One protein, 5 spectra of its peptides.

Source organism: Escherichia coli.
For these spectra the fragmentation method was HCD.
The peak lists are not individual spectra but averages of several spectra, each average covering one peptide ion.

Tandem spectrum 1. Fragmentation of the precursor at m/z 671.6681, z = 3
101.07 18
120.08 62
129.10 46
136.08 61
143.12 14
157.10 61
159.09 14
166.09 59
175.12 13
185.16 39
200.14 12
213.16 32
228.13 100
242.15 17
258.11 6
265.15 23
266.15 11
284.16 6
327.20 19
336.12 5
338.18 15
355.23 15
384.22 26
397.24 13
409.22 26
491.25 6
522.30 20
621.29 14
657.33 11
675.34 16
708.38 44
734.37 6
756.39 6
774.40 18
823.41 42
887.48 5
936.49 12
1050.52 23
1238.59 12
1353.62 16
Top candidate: (carb)-LAVGLYDGMNLDWLAYR (0.99)
Fragment ions:
175.12	y1+
338.18	y2+
409.22	y3+
522.30	y4+
708.38	y5+
823.41	y6+
936.49	y7+
1238.59	y10+
1353.62	y11+
157.10	b1+
228.13	b2+
327.20	b3+
384.22	b4+
129.10	a1+
200.14	a2+
336.12	internal-YDG
136.08	immonium Y
159.09	immonium W

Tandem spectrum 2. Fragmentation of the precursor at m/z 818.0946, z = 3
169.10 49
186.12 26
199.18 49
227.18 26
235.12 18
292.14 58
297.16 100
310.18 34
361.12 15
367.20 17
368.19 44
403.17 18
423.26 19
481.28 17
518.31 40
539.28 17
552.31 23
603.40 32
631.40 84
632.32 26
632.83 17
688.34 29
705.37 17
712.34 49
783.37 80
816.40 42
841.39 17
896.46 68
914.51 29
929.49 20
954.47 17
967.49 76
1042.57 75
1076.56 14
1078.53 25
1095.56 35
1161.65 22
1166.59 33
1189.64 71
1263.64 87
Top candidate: LLPH(cam)IPADQFPAQALAC(cam)ELYK (0.95) / (cam)-LLPHIPADQFPAQALAC(cam)ELYK (0.05)
The doubt is over which residue is modified.
Fragment ions (first sequence):
310.18	y2+
423.26	y3+
552.31	y4+
712.34	y5+
783.37	y6+
896.46	y7+
967.49	y8+
1095.56	y9+
1166.59	y10+
1263.64	y11+
227.18	b2+
518.31	b4+
631.40	b5+
914.51	b8+
1042.57	b9+
1189.64	b10+
1078.53	y9-NH3+
539.28	y9-H2O++
199.18	a2+
603.40	a5+
1161.65	a10+
169.10	internal-PA
292.14	internal-PH(cam)
297.16	internal-PAQ
361.12	internal-AC(cam)E
368.19	internal-PAQA
403.17	internal-C(cam)EL
481.28	internal-PAQAL
688.34	internal-PH(cam)IPAD

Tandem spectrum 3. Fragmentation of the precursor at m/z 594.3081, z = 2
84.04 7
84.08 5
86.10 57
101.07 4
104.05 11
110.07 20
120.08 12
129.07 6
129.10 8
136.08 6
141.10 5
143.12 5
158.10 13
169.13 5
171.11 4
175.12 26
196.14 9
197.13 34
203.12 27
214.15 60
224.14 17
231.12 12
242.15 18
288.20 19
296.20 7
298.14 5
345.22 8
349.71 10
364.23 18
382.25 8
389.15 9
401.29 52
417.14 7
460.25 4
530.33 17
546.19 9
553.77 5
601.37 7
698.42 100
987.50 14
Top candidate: QLPC(triox)PAELLR (0.99)
Fragment ions:
175.12	y1+
288.20	y2+
401.29	y3+
530.33	y4+
601.37	y5+
698.42	y6+
349.71	y6++
242.15	b2+
224.14	b2-H2O+
101.07	a1+
214.15	a2+
298.14	internal-PAE
417.14	internal-PC(triox)PA
546.19	internal-PC(triox)PAE
84.04	immonium E-H2O
86.10	immonium L/I

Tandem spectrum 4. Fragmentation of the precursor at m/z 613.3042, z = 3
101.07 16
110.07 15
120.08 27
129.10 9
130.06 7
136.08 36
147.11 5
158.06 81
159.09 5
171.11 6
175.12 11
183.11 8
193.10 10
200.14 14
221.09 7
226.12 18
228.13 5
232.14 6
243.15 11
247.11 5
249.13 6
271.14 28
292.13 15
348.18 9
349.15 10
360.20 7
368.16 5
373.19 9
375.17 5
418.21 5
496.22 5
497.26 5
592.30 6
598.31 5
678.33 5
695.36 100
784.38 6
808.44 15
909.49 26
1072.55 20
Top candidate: (carb)-NIFGYQYTIPTHQGR (0.99)
Fragment ions:
175.12	y1+
232.14	y2+
360.20	y3+
497.26	y4+
249.13	y4++
598.31	y5+
695.36	y6+
348.18	y6++
808.44	y7+
909.49	y8+
1072.55	y9+
784.38	y13++
158.06	b1+
271.14	b2+
418.21	b3+
678.33	y6-NH3+
592.30	y10-NH3++
130.06	a1+
243.15	a2+
193.10	internal-GY-CO
221.09	internal-GY
292.13	internal-YQ
349.15	internal-GYQ
368.16	internal-FGY
496.22	internal-FGYQ
101.07	immonium Q
110.07	immonium H
120.08	immonium F
136.08	immonium Y

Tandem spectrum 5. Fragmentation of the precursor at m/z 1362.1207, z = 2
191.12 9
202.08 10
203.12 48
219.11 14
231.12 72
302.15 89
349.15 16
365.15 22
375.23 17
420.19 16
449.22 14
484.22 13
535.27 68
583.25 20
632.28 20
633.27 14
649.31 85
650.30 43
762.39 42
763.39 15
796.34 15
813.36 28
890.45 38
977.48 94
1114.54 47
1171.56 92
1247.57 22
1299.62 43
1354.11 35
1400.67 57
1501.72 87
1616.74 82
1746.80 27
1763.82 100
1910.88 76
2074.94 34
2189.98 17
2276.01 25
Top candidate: MVAFSNYFFDTTQGHSQINGCTVR (0.99)
Fragment ions:
375.23	y3+
535.27	y5+
649.31	y6+
762.39	y7+
890.45	y8+
977.48	y9+
1114.54	y10+
1171.56	y11+
1299.62	y12+
1400.67	y13+
1501.72	y14+
1616.74	y15+
1763.82	y16+
1910.88	y17+
231.12	b2+
302.15	b3+
449.22	b4+
650.30	b6+
813.36	b7+
2074.94	b18+
632.28	b6-H2O+
633.27	b6-NH3+
796.34	b7-NH3+
203.12	a2+
191.12	internal-AF-CO
202.08	internal-SN
219.11	internal-AF
349.15	internal-FSN
365.15	internal-SNY
420.19	internal-AFSN
763.39	y7+ 13C

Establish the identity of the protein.
Tryptophanase (tnaA, P0A853).

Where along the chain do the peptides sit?
NIFGYQYTIPTHQGR (89-103), MVAFSNYFFDTTQGHSQINGCTVR (128-151), LAVGLYDGMNLDWLAYR (318-334), LLPHIPADQFPAQALACELYK (367-387), QLPCPAELLR (410-419).

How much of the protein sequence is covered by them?
18% of the protein: 87 of 471 residues.